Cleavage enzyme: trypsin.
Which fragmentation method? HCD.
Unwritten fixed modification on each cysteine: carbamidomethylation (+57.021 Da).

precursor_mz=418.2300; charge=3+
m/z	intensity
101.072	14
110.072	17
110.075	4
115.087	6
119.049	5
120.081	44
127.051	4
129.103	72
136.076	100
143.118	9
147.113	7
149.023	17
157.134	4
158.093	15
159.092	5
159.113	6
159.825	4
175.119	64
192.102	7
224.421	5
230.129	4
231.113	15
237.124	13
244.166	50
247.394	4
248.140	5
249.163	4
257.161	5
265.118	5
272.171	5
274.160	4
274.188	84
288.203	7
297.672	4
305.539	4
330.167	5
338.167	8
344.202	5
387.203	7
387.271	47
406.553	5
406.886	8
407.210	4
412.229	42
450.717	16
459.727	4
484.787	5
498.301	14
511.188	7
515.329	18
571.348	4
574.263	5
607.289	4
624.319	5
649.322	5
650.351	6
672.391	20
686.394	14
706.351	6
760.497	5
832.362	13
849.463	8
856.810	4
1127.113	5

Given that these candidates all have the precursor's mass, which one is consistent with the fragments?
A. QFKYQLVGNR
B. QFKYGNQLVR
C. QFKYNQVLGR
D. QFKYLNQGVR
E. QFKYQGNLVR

QFKYGNQLVR, listed as B. b and y ion matches: 3 for A, 7 for B, 3 for C, 4 for D and 5 for E.

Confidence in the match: almost certain
Fragment assignments: 136.08 (Imm-Y); 274.19 (y(2)); 175.12 (y(1)); 387.27 (y(3)); 120.08 (Imm-F); 412.23 (prec-H2O^3); 515.33 (y(4)); 158.09 (y(1)-NH3); 686.39 (y(6)); 498.30 (y(4)-NH3); 101.07 (a(1)); 849.46 (y(7)); 387.20 (b(3)-NH3); 248.14 (a(2)); 624.32 (b(5)); 257.16 (y(2)-NH3); 607.29 (b(5)-NH3)